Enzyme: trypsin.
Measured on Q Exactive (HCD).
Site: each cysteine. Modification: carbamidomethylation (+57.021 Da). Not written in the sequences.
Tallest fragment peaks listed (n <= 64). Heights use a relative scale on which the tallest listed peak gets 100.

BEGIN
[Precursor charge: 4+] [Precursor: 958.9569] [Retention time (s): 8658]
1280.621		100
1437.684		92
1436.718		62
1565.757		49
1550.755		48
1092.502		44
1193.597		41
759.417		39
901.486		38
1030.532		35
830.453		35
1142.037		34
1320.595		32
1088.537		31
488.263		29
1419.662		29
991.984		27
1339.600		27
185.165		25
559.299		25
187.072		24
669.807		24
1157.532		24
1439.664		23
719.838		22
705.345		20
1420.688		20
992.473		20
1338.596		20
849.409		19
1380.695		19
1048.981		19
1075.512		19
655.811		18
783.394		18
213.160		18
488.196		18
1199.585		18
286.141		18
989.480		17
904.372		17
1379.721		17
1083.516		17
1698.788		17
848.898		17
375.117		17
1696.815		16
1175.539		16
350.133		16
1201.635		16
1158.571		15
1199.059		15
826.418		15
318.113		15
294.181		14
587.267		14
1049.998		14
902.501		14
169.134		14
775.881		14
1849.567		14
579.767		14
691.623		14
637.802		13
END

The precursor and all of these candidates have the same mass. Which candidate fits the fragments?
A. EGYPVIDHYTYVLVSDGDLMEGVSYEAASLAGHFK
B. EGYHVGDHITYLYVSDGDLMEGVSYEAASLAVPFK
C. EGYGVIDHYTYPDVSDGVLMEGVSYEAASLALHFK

A, sequence EGYPVIDHYTYVLVSDGDLMEGVSYEAASLAGHFK. The counts of b and y ions that match are 27 for A, 5 for B and 3 for C.

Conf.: 99%
Interpreted peaks: 1280.621 y12; 1437.684 b12; 1436.718 y14; 1565.757 y15; 1550.755 b13; 1092.502 y21^2; 1193.597 y11; 759.417 y7; 901.486 y9; 1030.532 y10; 830.453 y8; 1142.037 y22^2; 1320.595 b24^2; 488.263 y4; 1419.662 b12-18; 1339.600 b11 iso1; 185.165 internal VI-28; 559.299 y5; 187.072 b2; 669.807 b11^2; 1157.532 b10-18; 1338.596 b11; 1048.981 y20^2; 783.394 y15^2; 213.160 internal VI; 286.141 internal GDL; 848.898 y16^2; 375.117 internal SDGD; 1696.815 y16; 1175.539 b10; 350.133 b3; 1199.059 b21^2; 318.113 internal MEG; 294.181 y2; 775.881 b13^2